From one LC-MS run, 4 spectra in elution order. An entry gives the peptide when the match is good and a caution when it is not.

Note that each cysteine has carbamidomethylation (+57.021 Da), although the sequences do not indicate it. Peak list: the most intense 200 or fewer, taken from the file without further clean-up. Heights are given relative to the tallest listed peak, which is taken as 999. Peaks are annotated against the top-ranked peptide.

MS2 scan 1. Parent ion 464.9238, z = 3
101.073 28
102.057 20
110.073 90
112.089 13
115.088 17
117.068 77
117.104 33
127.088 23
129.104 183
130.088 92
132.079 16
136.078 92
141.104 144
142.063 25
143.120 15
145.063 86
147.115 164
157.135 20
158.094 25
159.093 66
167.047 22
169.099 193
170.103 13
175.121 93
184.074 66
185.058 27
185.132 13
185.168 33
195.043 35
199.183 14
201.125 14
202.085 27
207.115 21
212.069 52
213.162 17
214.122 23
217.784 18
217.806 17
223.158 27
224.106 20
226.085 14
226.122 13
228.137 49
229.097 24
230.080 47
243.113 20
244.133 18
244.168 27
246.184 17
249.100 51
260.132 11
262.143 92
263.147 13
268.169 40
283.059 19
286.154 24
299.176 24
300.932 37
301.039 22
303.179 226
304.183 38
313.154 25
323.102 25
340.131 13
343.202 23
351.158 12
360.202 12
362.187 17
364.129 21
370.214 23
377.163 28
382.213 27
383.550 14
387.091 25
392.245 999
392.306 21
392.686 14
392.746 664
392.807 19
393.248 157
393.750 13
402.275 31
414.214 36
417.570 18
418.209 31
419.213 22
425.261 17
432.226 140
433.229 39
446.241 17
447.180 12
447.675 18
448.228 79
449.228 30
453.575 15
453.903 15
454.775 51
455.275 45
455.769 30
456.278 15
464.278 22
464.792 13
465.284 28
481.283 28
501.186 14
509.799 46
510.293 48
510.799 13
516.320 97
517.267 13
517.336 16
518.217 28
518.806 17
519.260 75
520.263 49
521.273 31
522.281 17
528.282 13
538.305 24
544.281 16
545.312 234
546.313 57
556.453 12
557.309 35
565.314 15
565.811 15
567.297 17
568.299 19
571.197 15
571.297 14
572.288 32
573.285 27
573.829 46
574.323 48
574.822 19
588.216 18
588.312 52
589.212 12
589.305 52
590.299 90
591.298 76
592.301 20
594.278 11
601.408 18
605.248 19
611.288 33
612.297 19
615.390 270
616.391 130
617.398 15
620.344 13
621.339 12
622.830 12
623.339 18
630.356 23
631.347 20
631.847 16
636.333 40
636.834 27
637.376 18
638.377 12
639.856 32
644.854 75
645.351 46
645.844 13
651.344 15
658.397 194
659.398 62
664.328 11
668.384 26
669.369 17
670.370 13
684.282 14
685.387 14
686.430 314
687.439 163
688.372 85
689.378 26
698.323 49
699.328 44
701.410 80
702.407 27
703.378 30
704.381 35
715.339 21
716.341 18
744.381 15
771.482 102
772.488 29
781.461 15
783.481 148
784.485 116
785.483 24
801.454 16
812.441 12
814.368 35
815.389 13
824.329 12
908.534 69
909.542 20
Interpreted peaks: 175.121 is y1 | 303.179 is y2 | 432.226 is y3 | 545.312 is y4 | 658.397 is y5 | 771.482 is y6 | 454.775 is y7 2+ | 518.806 is y8 2+ | 639.856 is y10 2+ | 229.097 is b2 | 158.094 is y1-NH3 | 286.154 is y2-NH3 | 414.214 is y3-H2O | 528.282 is y4-NH3 | 509.799 is y8-H2O 2+ | 510.293 is y8-NH3 2+ | 573.829 is y9-H2O 2+ | 574.323 is y9-NH3 2+ | 631.347 is y10-NH3 2+ | 212.069 is b2-NH3 | 340.131 is b3-NH3 | 605.248 is b5-NH3 | 101.073 is immonium Q | 102.057 is immonium E | 110.073 is immonium H | 112.089 is immonium R-NH3 | 304.183 is y2 M+1 | 433.229 is y3 M+1 | 455.275 is y7 2+ M+1 | 510.799 is y8-NH3 2+ M+1 | 546.313 is y4 M+1 | 574.822 is y9-NH3 2+ M+1 | 631.847 is y10-NH3 2+ M+1 | 659.398 is y5 M+1 | 772.488 is y6 M+1
Proposed peptides:
  NNQQHILLEQR (very high, 99%)
Chemical formula: C58H97N21O19 | Theoretical neutral mass: 1391.7270 Da | Matched intensity: 20% | Bond coverage: 10 of 10 | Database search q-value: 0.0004 | From protein: Chromosome partition protein Smc (smc, A0AAW9JV18)
Likely interfering peptide: KDVSSAVIATDAGR/3 at m/z 463.93, with 244.133 is b2 | 343.202 is b3 | 418.209 is y4 | 517.267 is b5 | 519.260 is y5 | 590.299 is y6 | 703.378 is y7

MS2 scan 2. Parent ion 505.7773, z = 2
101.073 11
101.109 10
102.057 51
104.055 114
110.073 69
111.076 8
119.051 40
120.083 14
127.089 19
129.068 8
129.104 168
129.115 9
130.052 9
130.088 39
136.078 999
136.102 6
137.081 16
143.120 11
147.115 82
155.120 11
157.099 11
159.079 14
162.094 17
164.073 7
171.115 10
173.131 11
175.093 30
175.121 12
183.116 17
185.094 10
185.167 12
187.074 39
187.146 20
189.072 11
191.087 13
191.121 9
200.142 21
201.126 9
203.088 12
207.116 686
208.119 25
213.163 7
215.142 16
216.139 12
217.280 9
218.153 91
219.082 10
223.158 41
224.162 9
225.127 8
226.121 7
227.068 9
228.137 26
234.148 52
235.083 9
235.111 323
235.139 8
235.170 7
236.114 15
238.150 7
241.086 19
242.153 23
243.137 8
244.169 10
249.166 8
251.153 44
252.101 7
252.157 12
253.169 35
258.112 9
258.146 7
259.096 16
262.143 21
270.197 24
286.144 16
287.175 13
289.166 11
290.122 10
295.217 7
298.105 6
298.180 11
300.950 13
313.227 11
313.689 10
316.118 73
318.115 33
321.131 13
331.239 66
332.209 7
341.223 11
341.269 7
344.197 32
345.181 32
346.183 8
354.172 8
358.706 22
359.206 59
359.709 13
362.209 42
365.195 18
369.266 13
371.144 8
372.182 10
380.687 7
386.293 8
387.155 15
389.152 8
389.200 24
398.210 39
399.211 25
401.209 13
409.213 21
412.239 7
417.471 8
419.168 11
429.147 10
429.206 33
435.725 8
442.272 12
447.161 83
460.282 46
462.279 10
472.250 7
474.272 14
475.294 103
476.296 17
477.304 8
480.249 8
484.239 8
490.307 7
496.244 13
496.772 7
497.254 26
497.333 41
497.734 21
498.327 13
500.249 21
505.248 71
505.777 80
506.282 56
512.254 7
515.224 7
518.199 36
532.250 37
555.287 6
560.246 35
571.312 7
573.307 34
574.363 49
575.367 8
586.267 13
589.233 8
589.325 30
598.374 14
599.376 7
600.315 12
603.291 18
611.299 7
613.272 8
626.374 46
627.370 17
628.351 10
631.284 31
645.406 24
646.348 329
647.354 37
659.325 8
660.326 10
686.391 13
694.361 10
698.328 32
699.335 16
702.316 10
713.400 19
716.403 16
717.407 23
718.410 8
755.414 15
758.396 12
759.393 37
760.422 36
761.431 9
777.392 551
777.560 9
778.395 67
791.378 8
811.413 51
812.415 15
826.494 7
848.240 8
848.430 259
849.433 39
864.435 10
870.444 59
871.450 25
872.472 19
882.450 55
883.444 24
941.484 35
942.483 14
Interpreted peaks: 147.115 is y1 | 262.143 is y2 | 409.213 is y3 | 480.249 is y4 | 611.299 is y5 | 698.328 is y6 | 811.413 is y7 | 882.450 is y8 | 200.142 is b2 | 313.227 is b3 | 864.435 is b8 | 129.104 is y1-H2O | 130.088 is y1-NH3 | 183.116 is b2-NH3 | 295.217 is b3-H2O | 101.109 is a1 | 496.772 is precursor-H2O 2+ | 505.777 is precursor 2+ | 104.055 is immonium M | 120.083 is immonium F | 506.282 is precursor 2+ M+1 | 699.335 is y6 M+1 | 812.415 is y7 M+1
Proposed peptides:
  KAISMAFDK (low, 45%)
  KALSMAFDK (low, 45%)
Mass alone cannot separate the I and L versions.
Likely interfering peptide: LRVQEEDAVIQSK/3 at m/z 505.62, with 234.148 is y2 | 270.197 is b2 | 362.209 is y3 | 369.266 is b3 | 475.294 is y4 | 574.363 is y5 | 626.374 is b5 | 645.406 is y6 | 755.414 is b6 | 870.444 is b7 | 941.484 is b8

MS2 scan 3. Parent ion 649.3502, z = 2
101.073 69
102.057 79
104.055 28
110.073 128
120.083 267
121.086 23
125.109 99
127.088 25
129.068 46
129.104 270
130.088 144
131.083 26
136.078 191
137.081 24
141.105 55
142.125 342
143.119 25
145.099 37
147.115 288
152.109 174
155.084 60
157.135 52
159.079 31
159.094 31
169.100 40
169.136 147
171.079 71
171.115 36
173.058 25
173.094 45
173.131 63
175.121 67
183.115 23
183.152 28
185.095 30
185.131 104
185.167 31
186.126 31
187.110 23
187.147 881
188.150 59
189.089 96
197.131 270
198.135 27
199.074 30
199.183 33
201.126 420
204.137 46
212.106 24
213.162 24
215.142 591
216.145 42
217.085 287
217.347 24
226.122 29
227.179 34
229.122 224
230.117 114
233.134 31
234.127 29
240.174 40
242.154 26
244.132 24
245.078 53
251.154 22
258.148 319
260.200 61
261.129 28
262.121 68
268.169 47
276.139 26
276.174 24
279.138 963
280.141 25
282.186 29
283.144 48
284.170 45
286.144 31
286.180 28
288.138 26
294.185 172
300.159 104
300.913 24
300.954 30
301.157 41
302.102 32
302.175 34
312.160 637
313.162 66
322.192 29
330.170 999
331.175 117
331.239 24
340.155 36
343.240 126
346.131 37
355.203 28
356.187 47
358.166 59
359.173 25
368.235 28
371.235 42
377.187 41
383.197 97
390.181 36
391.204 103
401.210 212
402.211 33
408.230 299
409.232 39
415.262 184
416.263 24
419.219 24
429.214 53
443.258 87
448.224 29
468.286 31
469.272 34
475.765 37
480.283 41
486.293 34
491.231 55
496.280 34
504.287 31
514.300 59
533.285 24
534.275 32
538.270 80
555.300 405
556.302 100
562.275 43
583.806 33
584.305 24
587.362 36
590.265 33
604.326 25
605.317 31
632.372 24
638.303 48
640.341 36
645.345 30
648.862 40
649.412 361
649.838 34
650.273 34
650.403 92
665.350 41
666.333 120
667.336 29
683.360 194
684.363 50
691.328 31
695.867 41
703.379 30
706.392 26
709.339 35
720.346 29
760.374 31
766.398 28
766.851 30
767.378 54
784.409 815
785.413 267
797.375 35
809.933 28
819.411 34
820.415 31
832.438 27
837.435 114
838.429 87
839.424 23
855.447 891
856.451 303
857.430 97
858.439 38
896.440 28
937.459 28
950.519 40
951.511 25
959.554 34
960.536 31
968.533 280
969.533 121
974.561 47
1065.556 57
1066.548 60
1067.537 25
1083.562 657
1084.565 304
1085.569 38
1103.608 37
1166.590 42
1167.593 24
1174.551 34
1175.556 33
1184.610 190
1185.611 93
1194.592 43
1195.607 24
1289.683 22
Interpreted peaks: 147.115 is y1 | 294.185 is y2 | 408.230 is y3 | 555.300 is y4 | 683.360 is y5 | 784.409 is y6 | 855.447 is y7 | 968.533 is y8 | 1083.562 is y9 | 1184.610 is y10 | 215.142 is b2 | 330.170 is b3 | 443.258 is b4 | 514.300 is b5 | 129.104 is y1-H2O | 130.088 is y1-NH3 | 276.174 is y2-H2O | 391.204 is y3-NH3 | 538.270 is y4-NH3 | 666.333 is y5-NH3 | 766.398 is y6-H2O | 767.378 is y6-NH3 | 837.435 is y7-H2O | 419.219 is y7-H2O 2+ | 950.519 is y8-H2O | 475.765 is y8-H2O 2+ | 1065.556 is y9-H2O | 533.285 is y9-H2O 2+ | 1166.590 is y10-H2O | 583.806 is y10-H2O 2+ | 197.131 is b2-H2O | 312.160 is b3-H2O | 496.280 is b5-H2O | 187.147 is a2 | 302.175 is a3 | 415.262 is a4 | 640.341 is precursor-H2O 2+ | 145.099 is internal-AT-CO | 155.084 is internal-AT-H2O | 157.135 is internal-LA-CO | 173.094 is internal-AT | 185.131 is internal-LA | 189.089 is internal-TD-CO | 199.074 is internal-TD-H2O | 201.126 is internal-DL-CO | 212.106 is internal-TQ-H2O | 217.085 is internal-TD | 229.122 is internal-DL | 230.117 is internal-TQ | 234.127 is internal-FN-CO | 262.121 is internal-FN | 268.169 is internal-LAT-H2O | 276.139 is internal-QF | 283.144 is internal-ATQ-H2O | 286.180 is internal-LAT | 300.159 is internal-DLA | 301.157 is internal-ATQ | 377.187 is internal-TQF | 390.181 is internal-QFN | 401.210 is internal-TDLA | 448.224 is internal-ATQF | 491.231 is internal-TQFN | 101.073 is immonium Q | 120.083 is immonium F | 121.086 is immonium F M+1 | 188.150 is a2 M+1 | 198.135 is b2-H2O M+1 | 216.145 is b2 M+1 | 313.162 is b3-H2O M+1 | 331.175 is b3 M+1 | 402.211 is internal-TDLA M+1 | 409.232 is y3 M+1 | 416.263 is a4 M+1 | 556.302 is y4 M+1 | 584.305 is y10-H2O 2+ M+1 | 667.336 is y5-NH3 M+1 | 684.363 is y5 M+1 | 785.413 is y6 M+1 | 856.451 is y7 M+1 | 969.533 is y8 M+1 | 1084.565 is y9 M+1 | 1085.569 is y9 M+2 | 1167.593 is y10-H2O M+1 | 1185.611 is y10 M+1
Proposed peptides:
  LTDLATQFNFK (very high, 99%)
Chemical formula: C60H92N14O18 | Theoretical neutral mass: 1296.6714 Da | Matched intensity: 67% | Bond coverage: 10 of 10 | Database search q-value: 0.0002 | From protein: 3'-5' exonuclease DinG (dinG, A0AAW9K8G3)

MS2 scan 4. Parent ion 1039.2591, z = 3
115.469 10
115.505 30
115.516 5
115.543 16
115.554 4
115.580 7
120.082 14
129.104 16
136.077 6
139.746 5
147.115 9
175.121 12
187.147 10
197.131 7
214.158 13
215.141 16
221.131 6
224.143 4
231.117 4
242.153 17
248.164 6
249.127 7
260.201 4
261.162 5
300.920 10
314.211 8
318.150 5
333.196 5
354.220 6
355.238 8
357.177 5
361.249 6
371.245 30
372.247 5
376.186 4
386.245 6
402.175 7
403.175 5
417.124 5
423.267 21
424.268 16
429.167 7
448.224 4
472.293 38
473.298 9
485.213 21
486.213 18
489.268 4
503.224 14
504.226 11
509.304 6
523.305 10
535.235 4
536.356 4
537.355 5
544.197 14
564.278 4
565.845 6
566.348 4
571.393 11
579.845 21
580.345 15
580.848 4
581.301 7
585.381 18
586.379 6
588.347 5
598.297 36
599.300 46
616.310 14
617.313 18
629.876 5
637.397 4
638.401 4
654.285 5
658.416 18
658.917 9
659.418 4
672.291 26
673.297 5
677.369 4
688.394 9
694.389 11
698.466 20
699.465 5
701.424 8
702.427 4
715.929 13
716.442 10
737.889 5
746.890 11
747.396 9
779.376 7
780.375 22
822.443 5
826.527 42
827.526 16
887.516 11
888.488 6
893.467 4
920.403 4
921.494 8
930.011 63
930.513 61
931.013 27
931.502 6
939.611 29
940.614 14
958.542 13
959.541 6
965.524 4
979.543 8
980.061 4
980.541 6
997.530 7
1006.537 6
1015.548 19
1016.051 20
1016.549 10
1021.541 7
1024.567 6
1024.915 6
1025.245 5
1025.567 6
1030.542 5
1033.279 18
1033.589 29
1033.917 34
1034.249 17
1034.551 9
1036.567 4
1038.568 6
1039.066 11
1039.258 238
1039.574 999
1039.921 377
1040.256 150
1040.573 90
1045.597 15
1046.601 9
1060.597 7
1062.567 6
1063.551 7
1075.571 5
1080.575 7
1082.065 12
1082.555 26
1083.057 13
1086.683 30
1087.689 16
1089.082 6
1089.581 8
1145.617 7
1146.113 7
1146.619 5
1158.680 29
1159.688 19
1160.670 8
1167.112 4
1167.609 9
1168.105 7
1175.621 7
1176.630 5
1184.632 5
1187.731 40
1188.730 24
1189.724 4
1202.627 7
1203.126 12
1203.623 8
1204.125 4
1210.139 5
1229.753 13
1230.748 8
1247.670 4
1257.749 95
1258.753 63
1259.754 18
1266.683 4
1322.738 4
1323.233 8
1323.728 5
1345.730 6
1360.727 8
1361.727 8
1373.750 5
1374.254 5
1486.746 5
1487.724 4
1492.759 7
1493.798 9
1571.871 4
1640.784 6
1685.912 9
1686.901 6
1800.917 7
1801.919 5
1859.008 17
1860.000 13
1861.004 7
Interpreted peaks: 175.121 is y1 | 371.245 is y3 | 472.293 is y4 | 585.381 is y5 | 698.466 is y6 | 826.527 is y7 | 939.611 is y8 | 1086.683 is y9 | 1187.731 is y10 | 658.416 is y11 2+ | 715.929 is y12 2+ | 1859.008 is y16 | 930.011 is y16 2+ | 979.543 is y17 2+ | 249.127 is b2 | 1045.597 is b9 | 523.305 is b9 2+ | 1158.680 is b10 | 579.845 is b10 2+ | 1257.749 is b11 | 1685.912 is b15 | 1015.548 is b18 2+ | 1089.082 is b19 2+ | 1145.617 is b20 2+ | 1322.738 is b23 2+ | 354.220 is y3-NH3 | 921.494 is y16-NH3 2+ | 231.117 is b2-H2O | 318.150 is b3-H2O | 1006.537 is b18-H2O 2+ | 1080.575 is b19-NH3 2+ | 221.131 is a2 | 1229.753 is a11 | 1033.589 is precursor-NH3 3+ | 1039.258 is precursor 3+ | 187.147 is internal-IT-CO | 197.131 is internal-PV | 214.158 is internal-IQ-CO | 215.141 is internal-IT | 242.153 is internal-IQ | 261.162 is internal-FI | 355.238 is internal-IQL | 429.167 is internal-PSED | 544.197 is internal-PSEDD | 672.291 is internal-PSEDDK | 120.082 is immonium F | 372.247 is y3 M+1 | 473.298 is y4 M+1 | 580.345 is b10 2+ M+1 | 580.848 is b10 2+ M+2 | 586.379 is y5 M+1 | 658.917 is y11 2+ M+1 | 659.418 is y11 2+ M+2 | 673.297 is internal-PSEDDK M+1 | 699.465 is y6 M+1 | 827.526 is y7 M+1 | 930.513 is y16 2+ M+1 | 931.013 is y16 2+ M+2 | 940.614 is y8 M+1 | 1016.051 is b18 2+ M+1 | 1016.549 is b18 2+ M+2 | 1033.917 is precursor-NH3 3+ M+1 | 1034.249 is precursor-NH3 3+ M+2 | 1046.601 is b9 M+1 | 1087.689 is y9 M+1 | 1089.581 is b19 2+ M+1 | 1146.113 is b20 2+ M+1 | 1146.619 is b20 2+ M+2 | 1159.688 is b10 M+1 | 1188.730 is y10 M+1 | 1189.724 is y10 M+2 | 1230.748 is a11 M+1 | 1258.753 is b11 M+1 | 1259.754 is b11 M+2 | 1323.233 is b23 2+ M+1 | 1323.728 is b23 2+ M+2 | 1686.901 is b15 M+1 | 1860.000 is y16 M+1 | 1861.004 is y16 M+2
Proposed peptides:
  FTSPVRPFILVPSEDDKTFIQLITPVR (very high, 99%)
Chemical formula: C146H231N35O40 | Theoretical neutral mass: 3114.7118 Da | Matched intensity: 37% | Bond coverage: 15 of 26 | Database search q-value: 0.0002 | From protein: Beta sliding clamp (dnaN, A0AAW9JT78)

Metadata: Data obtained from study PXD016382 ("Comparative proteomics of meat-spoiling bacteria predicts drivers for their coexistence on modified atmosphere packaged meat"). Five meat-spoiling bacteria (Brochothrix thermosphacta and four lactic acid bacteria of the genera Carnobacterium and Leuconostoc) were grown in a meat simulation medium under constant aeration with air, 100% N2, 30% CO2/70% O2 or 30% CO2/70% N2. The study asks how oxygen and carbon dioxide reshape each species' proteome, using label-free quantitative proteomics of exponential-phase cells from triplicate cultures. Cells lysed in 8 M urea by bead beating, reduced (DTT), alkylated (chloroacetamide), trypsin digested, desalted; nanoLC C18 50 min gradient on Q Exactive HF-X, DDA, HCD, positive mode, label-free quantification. Sample conditions: material: bacterial cells; medium: meat simulation medium; time: exponential growth phase. Digested with trypsin. Instrument: Q Exactive HF-X, HCD.